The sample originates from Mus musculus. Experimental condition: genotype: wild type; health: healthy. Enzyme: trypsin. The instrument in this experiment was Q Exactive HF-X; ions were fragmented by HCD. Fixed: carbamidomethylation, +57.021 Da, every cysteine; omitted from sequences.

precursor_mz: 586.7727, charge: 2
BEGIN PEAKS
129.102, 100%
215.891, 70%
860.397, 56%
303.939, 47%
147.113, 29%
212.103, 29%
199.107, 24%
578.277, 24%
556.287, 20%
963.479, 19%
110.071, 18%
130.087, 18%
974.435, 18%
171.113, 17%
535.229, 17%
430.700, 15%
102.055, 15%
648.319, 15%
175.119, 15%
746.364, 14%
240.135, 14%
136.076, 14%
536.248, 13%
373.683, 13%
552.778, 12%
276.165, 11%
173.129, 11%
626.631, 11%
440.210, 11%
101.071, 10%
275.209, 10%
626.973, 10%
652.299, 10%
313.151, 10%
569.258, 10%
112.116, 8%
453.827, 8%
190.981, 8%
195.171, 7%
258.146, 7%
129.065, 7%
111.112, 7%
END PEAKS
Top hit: TPNPDINCNK (confidence 0.99)
Modifications: only the fixed ones; Calculated monoisotopic mass: 1171.5292 Da; Explained intensity: 41%; Cleavages seen: 6 of 9; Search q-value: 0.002; Neutral mass: 1171.531 Da; Residues the ladder does not order: P4-D5, N7-N9
Annotated peaks:
129.102,y1-H2O
130.087,y1-NH3
147.113,y1
171.113,a2
199.107,b2
313.151,b3
430.700,y7²⁺
535.229,y4
536.248,y9²⁺
648.319,y5
860.397,y7
974.435,y8